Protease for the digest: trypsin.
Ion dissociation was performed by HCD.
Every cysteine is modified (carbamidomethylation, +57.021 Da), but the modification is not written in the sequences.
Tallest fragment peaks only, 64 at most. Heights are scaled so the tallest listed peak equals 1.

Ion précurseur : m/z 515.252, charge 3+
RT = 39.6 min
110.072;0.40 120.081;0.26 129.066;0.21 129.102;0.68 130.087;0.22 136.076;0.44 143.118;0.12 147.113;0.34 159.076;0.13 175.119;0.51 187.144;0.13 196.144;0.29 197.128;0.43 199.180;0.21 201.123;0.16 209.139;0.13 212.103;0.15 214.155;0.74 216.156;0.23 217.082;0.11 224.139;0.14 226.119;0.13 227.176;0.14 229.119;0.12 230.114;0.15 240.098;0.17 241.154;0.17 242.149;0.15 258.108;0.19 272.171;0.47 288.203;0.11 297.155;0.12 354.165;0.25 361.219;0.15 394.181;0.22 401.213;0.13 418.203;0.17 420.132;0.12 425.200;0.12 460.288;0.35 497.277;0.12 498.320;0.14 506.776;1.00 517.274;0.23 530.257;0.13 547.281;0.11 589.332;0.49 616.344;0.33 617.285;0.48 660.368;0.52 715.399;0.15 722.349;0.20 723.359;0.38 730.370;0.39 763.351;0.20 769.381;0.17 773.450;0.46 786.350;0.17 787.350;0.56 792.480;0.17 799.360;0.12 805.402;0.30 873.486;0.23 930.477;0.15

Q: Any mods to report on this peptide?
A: Yes. The peptide carries the following: oxidation on M1.

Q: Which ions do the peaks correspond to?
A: 175.12 (y1); 272.17 (y2); 401.21 (y3); 530.26 (y4); 617.29 (y5); 730.37 (y6); 930.48 (y8); 110.07 (imm H)

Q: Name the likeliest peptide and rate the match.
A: M[Oxidation]SEIHTVLSEEPR
Confidence in the match: confident, 99%